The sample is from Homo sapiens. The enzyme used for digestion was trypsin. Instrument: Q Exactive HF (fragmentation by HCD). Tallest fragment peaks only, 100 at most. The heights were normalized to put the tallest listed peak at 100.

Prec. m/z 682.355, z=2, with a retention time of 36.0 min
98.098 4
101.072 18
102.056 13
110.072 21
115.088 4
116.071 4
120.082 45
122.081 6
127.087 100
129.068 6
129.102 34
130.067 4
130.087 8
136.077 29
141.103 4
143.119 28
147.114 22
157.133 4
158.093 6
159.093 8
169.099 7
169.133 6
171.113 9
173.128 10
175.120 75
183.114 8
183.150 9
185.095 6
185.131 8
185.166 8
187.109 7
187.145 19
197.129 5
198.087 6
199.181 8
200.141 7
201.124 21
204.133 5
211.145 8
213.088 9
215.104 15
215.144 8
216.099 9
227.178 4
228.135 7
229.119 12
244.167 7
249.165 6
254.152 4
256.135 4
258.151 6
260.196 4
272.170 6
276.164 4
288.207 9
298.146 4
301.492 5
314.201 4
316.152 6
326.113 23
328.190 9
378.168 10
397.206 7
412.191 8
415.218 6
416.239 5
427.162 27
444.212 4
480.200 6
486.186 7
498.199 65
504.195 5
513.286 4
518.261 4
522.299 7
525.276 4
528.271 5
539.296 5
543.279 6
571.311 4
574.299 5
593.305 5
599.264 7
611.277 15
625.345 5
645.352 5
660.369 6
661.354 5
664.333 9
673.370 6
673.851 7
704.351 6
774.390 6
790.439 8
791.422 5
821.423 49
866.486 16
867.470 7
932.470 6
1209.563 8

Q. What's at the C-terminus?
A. That is arginine (R).

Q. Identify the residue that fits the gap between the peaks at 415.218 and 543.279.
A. gap=128.061; residue=glutamine (Q); residue mass=128.059

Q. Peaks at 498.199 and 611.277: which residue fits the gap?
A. The step is 113.078; leucine or isoleucine (L/I) has residue mass 113.084 and matches it.

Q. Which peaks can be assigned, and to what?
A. y1 +R at 175.120, y2 +C(triox) at 326.113, y3 +T at 427.162, y4 +A at 498.199, y5 +I at 611.277, y7 +PL at 821.423, b2 +VD at 215.104, b3 +L at 328.190, b4 +S at 415.218, b5 +Q at 543.279, y1-NH3 at 158.093, b4-H2O at 397.206, b5-H2O at 525.276, a2 at 187.109, internal DLS at 316.152, internal DLSQ at 444.212, imm(Q) at 101.072

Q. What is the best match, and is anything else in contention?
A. VDLSQPLIATC(triox)R
Reliability: 0.90

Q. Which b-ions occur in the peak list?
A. b2, b3, b4 and b5.

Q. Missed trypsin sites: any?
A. No, none.